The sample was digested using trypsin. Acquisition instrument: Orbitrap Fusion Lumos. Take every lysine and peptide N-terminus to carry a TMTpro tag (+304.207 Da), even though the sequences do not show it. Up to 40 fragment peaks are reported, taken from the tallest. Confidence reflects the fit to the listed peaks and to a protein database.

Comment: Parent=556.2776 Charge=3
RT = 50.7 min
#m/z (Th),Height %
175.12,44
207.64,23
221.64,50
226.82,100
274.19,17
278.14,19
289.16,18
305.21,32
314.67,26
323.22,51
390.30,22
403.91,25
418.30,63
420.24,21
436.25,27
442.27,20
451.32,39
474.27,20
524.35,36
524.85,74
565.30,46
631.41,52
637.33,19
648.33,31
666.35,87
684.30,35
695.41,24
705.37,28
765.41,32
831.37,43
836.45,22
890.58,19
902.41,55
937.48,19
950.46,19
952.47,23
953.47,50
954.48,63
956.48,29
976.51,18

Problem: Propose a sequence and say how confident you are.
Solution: METVAFEHENR
ID confidence: 0.99

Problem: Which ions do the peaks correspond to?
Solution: 175.12 = y1, 278.14 = y4++, 289.16 = y2, 305.21 = cleaved tag, 436.25 = b1, 565.30 = b2, 648.33 = b3-H2O, 666.35 = b3, 684.30 = y5, 765.41 = b4, 831.37 = y6, 836.45 = b5, 902.41 = y7

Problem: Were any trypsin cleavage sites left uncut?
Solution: No missed sites.

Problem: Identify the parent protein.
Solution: histidine kinase (Bd3648, Q6MHA4), residues 1 to 11.

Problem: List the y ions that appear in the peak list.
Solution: y1, y2, y4, y5, y6 and y7.